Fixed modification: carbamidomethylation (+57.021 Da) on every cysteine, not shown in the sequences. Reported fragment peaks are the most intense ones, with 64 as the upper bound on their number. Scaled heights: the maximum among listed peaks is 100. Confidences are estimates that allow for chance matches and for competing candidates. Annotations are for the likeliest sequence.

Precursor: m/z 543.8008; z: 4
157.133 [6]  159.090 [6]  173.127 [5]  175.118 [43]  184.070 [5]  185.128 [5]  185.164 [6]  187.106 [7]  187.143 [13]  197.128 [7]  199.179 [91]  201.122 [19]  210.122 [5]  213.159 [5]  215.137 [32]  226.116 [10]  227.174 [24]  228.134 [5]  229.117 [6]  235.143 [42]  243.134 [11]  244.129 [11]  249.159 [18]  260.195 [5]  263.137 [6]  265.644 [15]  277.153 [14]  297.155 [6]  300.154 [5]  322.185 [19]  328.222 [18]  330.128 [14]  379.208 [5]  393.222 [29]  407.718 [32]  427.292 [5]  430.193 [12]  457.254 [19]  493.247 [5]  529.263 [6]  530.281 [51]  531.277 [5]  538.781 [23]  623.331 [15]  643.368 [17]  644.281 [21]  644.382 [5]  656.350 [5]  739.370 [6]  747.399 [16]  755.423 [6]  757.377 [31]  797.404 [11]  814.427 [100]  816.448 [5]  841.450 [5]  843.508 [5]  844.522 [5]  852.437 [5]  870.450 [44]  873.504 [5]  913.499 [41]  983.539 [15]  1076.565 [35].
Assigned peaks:
y1 +R: 175.118
y2 +F: 322.185
y3 +A: 393.222
y4 +H: 530.281
y4(2+): 265.644
y5 +L: 643.368
y6(2+) +N: 379.208
y7 +G: 814.427
y7(2+): 407.718
y8 +V: 913.499
y8(2+): 457.254
y9 +Y: 1076.565
y9(2+): 538.781
b2 +LI: 227.174
b6: 656.350
b7 +V: 755.423
b8 +D: 870.450
b9 +I: 983.539
y7-17: 797.404
b8-18: 852.437
a2: 199.179
internal IA-28: 157.133
internal IA: 185.128
internal DI-28: 201.122
internal NL: 228.134
internal DI: 229.117
internal YV-28: 235.143
internal DK: 244.129
internal IY-28: 249.159
internal YV: 263.137
internal IY: 277.153
internal IAD: 300.154
internal DVD: 330.128
internal ADKD: 430.193
Ranking:
1. LIADKDVDIIYVGNLHAFR (confidence 99%)
Mods: none; Elemental formula: C100H158N26O28; Theoretical neutral mass: 2171.1739 Da; Share of listed intensity explained: 74%; Bonds covered: 14 of 18; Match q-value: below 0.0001; Protein: D-xylose 1-dehydrogenase (NADP(+), D-xylono-1,5-lactone-forming) (PHATRDRAFT_25422, B7FSY2); Location: 79-97

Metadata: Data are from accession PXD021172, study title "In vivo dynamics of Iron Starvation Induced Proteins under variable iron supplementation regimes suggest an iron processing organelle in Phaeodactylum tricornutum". The sample is from Phaeodactylum tricornutum. Sample conditions: material: cells. Proteolysis was carried out with trypsin. The measurements were made on Q Exactive Plus.